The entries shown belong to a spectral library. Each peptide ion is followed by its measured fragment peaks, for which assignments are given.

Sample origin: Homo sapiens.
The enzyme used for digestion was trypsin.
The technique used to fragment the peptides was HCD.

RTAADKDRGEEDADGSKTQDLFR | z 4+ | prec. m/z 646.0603
  129.10 Th / 990
  147.11 Th / 89
  175.12 Th / 305 (y1)
  216.13 Th / 112 (SK internal)
  248.07 Th / 99
  322.19 Th / 82 (y2)
  435.20 Th / 159
  435.27 Th / 327 (y3)
  448.88 Th / 91 (b12³⁺)
  454.25 Th / 173 (y7²⁺)
  473.29 Th / 150
  515.26 Th / 411 (b5)
  517.28 Th / 163 (y9-H2O²⁺)
  526.28 Th / 330 (y9²⁺)
  550.30 Th / 349 (y4)
  614.62 Th / 141
  615.30 Th / 106 (b11²⁺)
  635.30 Th / 120 (b18³⁺)
  637.30 Th / 104
  641.56 Th / 248 (precursor-H2O⁴⁺)
  641.81 Th / 409 (precursor-NH3⁴⁺)
  661.33 Th / 96 (y5-NH3)
  672.81 Th / 438 (b12²⁺)
  678.36 Th / 424 (y5)
  689.66 Th / 183 (y18³⁺)
  709.35 Th / 82
  716.32 Th / 119 (b20³⁺)
  756.83 Th / 94 (b14-H2O²⁺)
  757.33 Th / 105 (b14-NH3²⁺)
  765.84 Th / 799 (b14²⁺)
  779.40 Th / 1000 (y6)
  794.35 Th / 308 (b15²⁺)
  814.87 Th / 161
  823.87 Th / 136
  828.86 Th / 318 (b16-H2O²⁺)
  837.87 Th / 272 (b16²⁺)
  846.38 Th / 88
  890.43 Th / 133
  901.92 Th / 220 (b17²⁺)
  907.50 Th / 125 (y7)
Certainty: 99%

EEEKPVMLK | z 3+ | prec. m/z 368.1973
  120.08 Th / 271
  129.10 Th / 1000 (y1-H2O)
  130.09 Th / 254 (y1-NH3)
  136.07 Th / 237
  147.11 Th / 466 (y1)
  167.08 Th / 92
  169.13 Th / 209
  175.12 Th / 72
  195.08 Th / 210
  197.13 Th / 140
  213.09 Th / 169
  217.14 Th / 188
  222.12 Th / 64
  231.60 Th / 81
  235.14 Th / 111
  240.13 Th / 429
  241.08 Th / 218 (b2-H2O)
  260.20 Th / 354 (y2)
  294.18 Th / 175 (y5²⁺)
  297.23 Th / 67
  315.66 Th / 65
  327.08 Th / 197
  328.17 Th / 192 (PVM internal)
  349.71 Th / 61 (y6-NH3²⁺)
  357.20 Th / 462
  391.24 Th / 470 (y3)
  413.74 Th / 110 (y7-H2O²⁺)
  428.77 Th / 97
  441.91 Th / 141
  471.29 Th / 70
  478.27 Th / 81 (y8-H2O²⁺)
  480.20 Th / 61
  490.30 Th / 183 (y4)
  498.22 Th / 122
  577.26 Th / 67
  587.36 Th / 493 (y5)
  589.35 Th / 73
  595.27 Th / 145 (b5-H2O)
  611.31 Th / 170
  694.34 Th / 85 (b6-H2O)
Certainty: 99%

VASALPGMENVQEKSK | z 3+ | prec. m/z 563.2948
  120.08 Th / 30
  129.10 Th / 75 (y1-H2O)
  143.12 Th / 237 (a2)
  155.08 Th / 46 (PG internal)
  159.08 Th / 63 (AS internal)
  171.11 Th / 186 (b2)
  212.10 Th / 102 (ASA-H2O internal)
  230.11 Th / 58 (ASA internal)
  234.14 Th / 73 (y2)
  240.13 Th / 45 (b3-H2O)
  254.15 Th / 27 (SAL-H2O internal)
  258.15 Th / 35 (b3)
  272.16 Th / 42 (SAL internal)
  286.12 Th / 28 (PGM internal)
  311.17 Th / 45 (b4-H2O)
  315.20 Th / 42
  329.18 Th / 22 (b4)
  343.20 Th / 38 (ASAL internal)
  362.24 Th / 36 (y3)
  415.16 Th / 52 (PGME internal)
  424.25 Th / 23 (b5-H2O)
  491.28 Th / 37 (y4)
  546.77 Th / 22 (y9²⁺)
  575.28 Th / 41 (y10²⁺)
  602.32 Th / 23 (y5-NH3)
  614.80 Th / 53 (y11-H2O²⁺)
  615.30 Th / 86 (y11-NH3²⁺)
  619.34 Th / 58 (y5)
  623.81 Th / 1000 (y11²⁺)
  628.27 Th / 31 (PGMENV internal)
  680.35 Th / 112 (y12²⁺)
  718.41 Th / 32 (y6)
  759.38 Th / 92 (y14²⁺)
  794.90 Th / 35 (y15²⁺)
  832.45 Th / 65 (y7)
  885.37 Th / 26
  961.49 Th / 68 (y8)
  1013.47 Th / 38
  1149.55 Th / 81 (y10)
  1246.61 Th / 250 (y11)
Certainty: 99%